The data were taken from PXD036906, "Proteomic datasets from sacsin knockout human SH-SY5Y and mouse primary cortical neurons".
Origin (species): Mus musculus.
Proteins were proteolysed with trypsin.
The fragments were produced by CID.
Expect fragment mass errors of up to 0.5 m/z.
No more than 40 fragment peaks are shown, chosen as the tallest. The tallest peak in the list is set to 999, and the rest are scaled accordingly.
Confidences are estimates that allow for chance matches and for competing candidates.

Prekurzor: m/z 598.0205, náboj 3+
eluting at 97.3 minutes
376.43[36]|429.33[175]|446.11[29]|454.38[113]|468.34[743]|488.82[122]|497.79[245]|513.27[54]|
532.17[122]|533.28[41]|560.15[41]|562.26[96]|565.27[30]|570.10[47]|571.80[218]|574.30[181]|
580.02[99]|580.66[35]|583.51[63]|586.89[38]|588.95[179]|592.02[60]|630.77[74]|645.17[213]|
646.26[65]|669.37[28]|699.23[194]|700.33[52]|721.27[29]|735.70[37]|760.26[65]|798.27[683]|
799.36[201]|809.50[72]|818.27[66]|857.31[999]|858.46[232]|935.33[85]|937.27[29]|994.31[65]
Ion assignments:
  857.31 y(7)
  468.34 b(6)^2+
  798.27 b(5)
  497.79 y(8)^2+
  858.46 y(7) M+1
  645.17 y(5)
  799.36 b(5) M+1
  699.23 b(4)
  574.30 b(8)^2+
  429.33 y(7)^2+
  532.17 y(4)
  488.82 y(8)-H2O^2+ or y(12)^3+
  935.33 b(6)
  630.77 b(9)^2+
  809.50 b(12)^2+
  760.26 y(6)
  646.26 y(5) M+1
  994.31 y(8)
  513.27 b(3)
  700.33 b(4) M+1
  533.28 y(4) M+1
  735.70 b(11)^2+
  565.27 b(8)-H2O^2+
Peptide: [TMT6plex]-VLAWVHPDLPLFR, confident
Chemical formula: C85[13C]4H135N20[15N]O18
Calculated mass: 1791.0399 Da
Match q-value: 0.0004
Species: Mus musculus
Observed mass: 1791.040 Da